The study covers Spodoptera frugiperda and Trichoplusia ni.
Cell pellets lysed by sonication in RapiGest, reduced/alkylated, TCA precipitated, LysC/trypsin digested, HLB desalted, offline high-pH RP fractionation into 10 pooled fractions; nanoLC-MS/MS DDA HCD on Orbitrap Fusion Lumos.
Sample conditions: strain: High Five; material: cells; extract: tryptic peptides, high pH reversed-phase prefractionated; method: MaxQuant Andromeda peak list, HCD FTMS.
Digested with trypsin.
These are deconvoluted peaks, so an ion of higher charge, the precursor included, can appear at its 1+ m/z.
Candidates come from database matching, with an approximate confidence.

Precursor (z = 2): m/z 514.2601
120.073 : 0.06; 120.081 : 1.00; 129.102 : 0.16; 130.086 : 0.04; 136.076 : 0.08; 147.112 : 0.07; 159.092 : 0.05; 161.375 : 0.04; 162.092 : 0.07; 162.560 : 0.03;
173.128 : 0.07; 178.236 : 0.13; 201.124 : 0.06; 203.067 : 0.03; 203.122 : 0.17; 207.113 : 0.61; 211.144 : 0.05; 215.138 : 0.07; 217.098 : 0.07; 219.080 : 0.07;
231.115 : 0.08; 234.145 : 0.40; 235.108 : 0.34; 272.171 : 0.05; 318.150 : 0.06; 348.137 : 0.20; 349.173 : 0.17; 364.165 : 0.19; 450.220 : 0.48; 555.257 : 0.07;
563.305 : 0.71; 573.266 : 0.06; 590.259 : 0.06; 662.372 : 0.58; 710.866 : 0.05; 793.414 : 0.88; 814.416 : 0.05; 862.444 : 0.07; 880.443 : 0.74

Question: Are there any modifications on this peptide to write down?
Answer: Nope.

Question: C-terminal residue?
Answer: K, that is, lysine.

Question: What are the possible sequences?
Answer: FSMVITDSK
P(correct): 0.99
Other candidates: none close

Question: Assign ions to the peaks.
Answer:
120.081 immonium F
129.102 y1-H2O
130.086 y1-NH3
147.112 y1
203.067 int DS
203.122 int MV-CO
207.113 a2
215.138 int IT
217.098 b2-H2O
219.080 int SM
231.115 int MV
234.145 y2
235.108 b2
318.150 int SMV
348.137 b3-H2O
349.173 y3
450.220 y4
563.305 y5
662.372 y6
793.414 y7
862.444 y8-H2O
880.443 y8